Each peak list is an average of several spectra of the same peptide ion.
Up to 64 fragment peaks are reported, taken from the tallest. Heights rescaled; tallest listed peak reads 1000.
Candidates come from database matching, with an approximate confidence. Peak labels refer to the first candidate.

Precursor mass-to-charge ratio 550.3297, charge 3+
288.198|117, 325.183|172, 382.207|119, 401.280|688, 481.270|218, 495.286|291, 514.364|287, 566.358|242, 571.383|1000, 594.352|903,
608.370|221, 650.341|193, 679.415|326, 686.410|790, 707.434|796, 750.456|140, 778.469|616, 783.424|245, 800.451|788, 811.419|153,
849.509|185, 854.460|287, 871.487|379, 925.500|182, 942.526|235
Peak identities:
  288.198 y2
  325.183 b3
  382.207 int(PQVG)
  401.280 y3
  481.270 b5
  495.286 int(PQVGL)
  514.364 y4
  566.358 a6
  571.383 y5
  594.352 b6
  608.370 int(PQVGLI)
  686.410 y6
  707.434 b7
  778.469 b8
  783.424 y7-NH3
  800.451 y7
  849.509 b9
  854.460 y8-NH3
  871.487 y8
  925.500 y9-NH3
  942.526 y9
ID: VPQVGLIAANDGIILR (confidence 99%)
Modifications: none
Chemical formula: C74H129N21O21
Calculated mass: 1647.9672 Da
Bonds covered: 11 of 15
Source protein: Farnesyl pyrophosphate synthase (FPS, P49353)
Protein positions: 119-134
Taxon: Zea mays

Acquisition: The specimen is from Zea mays. Peptides were fragmented with CID.